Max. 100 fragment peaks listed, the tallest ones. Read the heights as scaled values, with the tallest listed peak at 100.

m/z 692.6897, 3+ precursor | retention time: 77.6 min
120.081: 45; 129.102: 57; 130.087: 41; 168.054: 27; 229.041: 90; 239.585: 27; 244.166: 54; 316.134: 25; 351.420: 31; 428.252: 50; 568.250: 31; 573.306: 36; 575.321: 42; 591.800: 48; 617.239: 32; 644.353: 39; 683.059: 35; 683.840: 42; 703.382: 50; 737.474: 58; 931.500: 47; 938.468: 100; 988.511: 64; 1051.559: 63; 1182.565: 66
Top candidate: SKLESVISDEGDLQFPSPK, 90%
Intensity explained: 38%
Backbone bonds with an ion: 6 of 18
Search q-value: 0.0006
Species: Homo sapiens
Residues the ladder does not order: S1-E10, D12-L13, P16-S17, P18-K19
Identified fragments:
mz,ion
988.511,y9
129.102,y1-H2O
244.166,y2
428.252,y4
703.382,y6
931.500,y8
120.081,immonium F
575.321,y5
130.087,y1-NH3

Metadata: The specimen is from Homo sapiens. The sample: material: frontal cortex; clinical group: Alzheimer's disease. Proteins were cut into peptides with trypsin. Acquisition: HCD on Orbitrap Eclipse.